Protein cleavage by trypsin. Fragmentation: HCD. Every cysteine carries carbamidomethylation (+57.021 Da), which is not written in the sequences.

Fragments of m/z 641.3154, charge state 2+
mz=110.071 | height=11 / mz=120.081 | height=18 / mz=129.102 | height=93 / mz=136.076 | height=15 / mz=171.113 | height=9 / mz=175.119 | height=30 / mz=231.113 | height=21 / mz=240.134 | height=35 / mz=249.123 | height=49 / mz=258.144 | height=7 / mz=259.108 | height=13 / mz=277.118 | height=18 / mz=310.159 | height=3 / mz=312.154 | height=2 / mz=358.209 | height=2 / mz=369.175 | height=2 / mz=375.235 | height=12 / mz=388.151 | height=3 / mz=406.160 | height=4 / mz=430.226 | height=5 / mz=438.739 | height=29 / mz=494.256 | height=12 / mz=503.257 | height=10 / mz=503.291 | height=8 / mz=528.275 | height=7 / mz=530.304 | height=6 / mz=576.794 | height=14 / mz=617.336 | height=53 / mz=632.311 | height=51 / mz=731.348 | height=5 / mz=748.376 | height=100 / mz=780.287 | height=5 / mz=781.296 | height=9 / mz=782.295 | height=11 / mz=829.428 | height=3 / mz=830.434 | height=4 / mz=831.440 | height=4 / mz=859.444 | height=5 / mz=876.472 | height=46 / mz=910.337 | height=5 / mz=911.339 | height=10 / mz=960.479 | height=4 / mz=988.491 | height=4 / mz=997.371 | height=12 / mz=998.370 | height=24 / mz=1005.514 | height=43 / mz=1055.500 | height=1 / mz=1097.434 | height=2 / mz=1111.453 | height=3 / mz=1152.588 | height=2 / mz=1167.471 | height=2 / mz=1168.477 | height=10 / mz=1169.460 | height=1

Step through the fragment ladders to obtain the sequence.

Charge 2+ and m/z 641.3154 put the neutral mass of the precursor at 1280.616 Da.

We read the y series from the C-terminus, starting from water plus a proton (19.018):
y1 175.119: +156.101 = R
y3 375.235: +200.116 = possibly L/I + S, or T + V (order not shown)
y4 503.291: +128.056 = Q
y5 617.336: +114.045 = N
y6 748.376: +131.040 = M
y7 876.472: +128.096 = K
y8 1005.514: +129.042 = E
y9 1152.588: +147.074 = F
From the last y ion to the intact peptide (MH+): 129.04 = E

Take a proton (1.007) as the start and read the b series from the N-terminus:
b2 277.118: +276.111 = possibly E + F (order not shown)
b3 406.160: +129.042 = E

Combined: EFEKMNQ[200.116 Da]R. These steps give only the mass of each gap.

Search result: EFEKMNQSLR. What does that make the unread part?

- SL: calculated 200.116, observed 200.116
Whole peptide: calculated 1280.618 Da, measured 1280.616.

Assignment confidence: 99%
Fragment annotation:
748.38	y6+
617.34	y5+
632.31	p-H2O++
249.12	a2+
876.47	y7+
1005.51	y8+
240.13	internal EK-H2O
175.12	y1+
438.74	y7++
120.08	imm(F)
277.12	b2+
576.79	y9++
259.11	b2-H2O+
375.24	y3+
494.26	y8-H2O++
503.26	y8++
503.29	y4+
258.14	internal EK
430.23	y7-NH3++
859.44	y7-NH3+
731.35	y6-NH3+
988.49	y8-NH3+
406.16	b3+
388.15	b3-H2O+
1152.59	y9+
358.21	y3-NH3+